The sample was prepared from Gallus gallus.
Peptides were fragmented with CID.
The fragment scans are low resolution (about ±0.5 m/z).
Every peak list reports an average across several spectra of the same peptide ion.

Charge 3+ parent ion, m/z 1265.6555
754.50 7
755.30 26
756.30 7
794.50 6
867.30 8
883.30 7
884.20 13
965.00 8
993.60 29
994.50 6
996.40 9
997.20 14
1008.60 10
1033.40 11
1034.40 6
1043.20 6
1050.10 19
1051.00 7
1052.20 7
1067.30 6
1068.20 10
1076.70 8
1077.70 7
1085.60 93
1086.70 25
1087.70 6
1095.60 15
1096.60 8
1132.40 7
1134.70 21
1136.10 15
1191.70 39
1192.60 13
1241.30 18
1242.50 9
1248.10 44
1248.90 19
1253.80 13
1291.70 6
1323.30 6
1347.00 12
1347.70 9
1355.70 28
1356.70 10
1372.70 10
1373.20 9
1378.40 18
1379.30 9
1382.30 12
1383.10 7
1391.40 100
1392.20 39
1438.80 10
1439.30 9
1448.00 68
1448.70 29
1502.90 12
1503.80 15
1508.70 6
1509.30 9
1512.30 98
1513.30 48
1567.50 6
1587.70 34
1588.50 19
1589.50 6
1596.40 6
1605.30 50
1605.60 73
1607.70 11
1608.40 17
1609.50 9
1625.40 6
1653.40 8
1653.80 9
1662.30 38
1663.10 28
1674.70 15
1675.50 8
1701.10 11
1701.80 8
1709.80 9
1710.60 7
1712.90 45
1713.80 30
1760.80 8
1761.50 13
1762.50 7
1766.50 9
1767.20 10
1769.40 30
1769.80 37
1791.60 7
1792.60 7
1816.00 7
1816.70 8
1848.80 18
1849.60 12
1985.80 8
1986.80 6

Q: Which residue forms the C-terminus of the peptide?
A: That is lysine (K).

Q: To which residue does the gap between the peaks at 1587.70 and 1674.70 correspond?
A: Here the gap is 87.00, a match for serine (S) with its residue mass of 87.03.

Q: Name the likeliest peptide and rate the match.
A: QELTNWEIAQTVLVALHSSSPTQEVMEEATLIVK
Assignment confidence: firm

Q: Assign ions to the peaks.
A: 754.50 is b6-H2O; 794.50 is y14++; 883.30 is b7-H2O; 965.00 is b17-H2O++; 993.60 is y18++; 996.40 is b8-H2O; 1008.60 is b18-H2O++ or y28+++; 1033.40 is y9; 1034.40 is y9 isotope; 1050.10 is y19++; 1085.60 is b9 or y20++; 1095.60 is b20-H2O++; 1191.70 is y22++; 1241.30 is y23++; 1291.70 is y24++; 1323.30 is b24-H2O++; 1355.70 is y25++; 1372.70 is y12-NH3 or b25-H2O++; 1391.40 is y26++; 1448.00 is y27++; 1502.90 is b27-H2O++; 1508.70 is b13-H2O; 1567.50 is b28-H2O++; 1587.70 is y14; 1588.50 is y14 isotope; 1596.40 is y29-H2O++; 1605.60 is y29++; 1662.30 is b30++ or y30++; 1674.70 is y15; 1675.50 is y15 isotope; 1709.80 is b31-H2O++; 1712.90 is y31++; 1766.50 is b32-H2O++; 1769.80 is y32++; 1816.00 is b33-H2O++; 1848.80 is y17; 1985.80 is y18; 1986.80 is y18 isotope